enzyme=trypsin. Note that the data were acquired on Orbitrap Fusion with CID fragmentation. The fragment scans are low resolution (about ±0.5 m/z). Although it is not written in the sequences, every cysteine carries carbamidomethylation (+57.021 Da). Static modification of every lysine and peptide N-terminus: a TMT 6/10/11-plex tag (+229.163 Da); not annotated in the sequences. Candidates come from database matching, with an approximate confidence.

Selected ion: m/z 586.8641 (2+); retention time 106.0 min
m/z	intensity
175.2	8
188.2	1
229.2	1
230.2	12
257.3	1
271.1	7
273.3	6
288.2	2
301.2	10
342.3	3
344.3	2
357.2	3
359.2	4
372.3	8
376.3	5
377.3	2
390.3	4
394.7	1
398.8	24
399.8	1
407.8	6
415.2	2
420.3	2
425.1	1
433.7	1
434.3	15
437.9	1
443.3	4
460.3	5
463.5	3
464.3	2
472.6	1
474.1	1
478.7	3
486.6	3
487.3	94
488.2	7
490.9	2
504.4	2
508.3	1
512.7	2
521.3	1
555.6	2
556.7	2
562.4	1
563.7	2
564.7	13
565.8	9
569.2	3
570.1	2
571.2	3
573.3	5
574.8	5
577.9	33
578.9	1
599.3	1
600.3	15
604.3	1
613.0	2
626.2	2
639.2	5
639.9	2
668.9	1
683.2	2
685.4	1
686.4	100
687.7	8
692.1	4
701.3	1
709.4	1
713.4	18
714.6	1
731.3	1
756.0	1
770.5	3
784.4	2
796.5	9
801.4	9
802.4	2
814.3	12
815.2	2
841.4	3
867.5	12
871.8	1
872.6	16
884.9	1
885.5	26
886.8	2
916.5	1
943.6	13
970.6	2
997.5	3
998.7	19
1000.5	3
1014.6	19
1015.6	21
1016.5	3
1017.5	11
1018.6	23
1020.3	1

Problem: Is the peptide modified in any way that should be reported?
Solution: No reportable modification.

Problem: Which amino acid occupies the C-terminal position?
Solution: Arginine, R.

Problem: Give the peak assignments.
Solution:
y1	175.2
y3	359.2
y4	460.3
y5	573.3
y6	686.4
y7	801.4
y8	872.6
b1	301.2
b2	372.3
b3	487.3
b4	600.3
b5	713.4
b6	814.3
b7	885.5
b8	998.7
y2-NH3	271.1
y3-NH3	342.3
y4-NH3	443.3
b6-H2O	796.5
b7-H2O	867.5
a1	273.3
a8	970.6
precursor-H2O++	577.9
b3 13C	488.2
b5 13C	714.6
y7 13C	802.4
b6 13C	815.2

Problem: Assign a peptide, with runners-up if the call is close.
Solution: AADLLTAIR - 0.99

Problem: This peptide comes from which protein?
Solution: Uncharacterized protein (PAPYR_3561, A0ABQ8UR42), residues 261 to 269.